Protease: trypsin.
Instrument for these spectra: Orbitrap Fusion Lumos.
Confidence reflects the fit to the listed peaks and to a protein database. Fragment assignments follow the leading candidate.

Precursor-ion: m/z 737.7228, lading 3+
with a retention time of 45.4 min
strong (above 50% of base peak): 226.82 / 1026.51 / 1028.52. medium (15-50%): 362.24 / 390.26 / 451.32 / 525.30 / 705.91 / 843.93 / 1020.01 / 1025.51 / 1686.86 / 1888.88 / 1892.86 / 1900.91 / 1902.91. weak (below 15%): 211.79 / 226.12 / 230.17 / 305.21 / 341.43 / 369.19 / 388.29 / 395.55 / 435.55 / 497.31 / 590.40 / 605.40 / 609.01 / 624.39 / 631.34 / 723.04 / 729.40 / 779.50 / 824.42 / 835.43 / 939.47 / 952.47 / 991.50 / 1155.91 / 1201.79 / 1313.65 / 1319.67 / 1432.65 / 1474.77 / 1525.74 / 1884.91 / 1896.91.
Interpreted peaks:
* 779.50 = y4
* 390.26 = y4²⁺
* 1474.77 = y10
* 1686.86 = y12 +PN[Deamidated]
* 843.93 = y12²⁺
* 362.24 = b1 +[TMTpro]-G
* 525.30 = b2 +Y
* 824.42 = b5 +PN[Deamidated]S
* 952.47 = b6 +Q
* 1432.65 = b10
* 590.40 = y2-NH3
* 835.43 = y12-NH3²⁺
* 497.31 = a2
* 605.40 = int ATK[TMTpro]
* 305.21 = tag ion
Putative IDs: {"[TMTpro]-GYPN[Deamidated]SQYTTDATK[TMTpro]R": "60%"}
Measured neutral mass: 2210.147 Da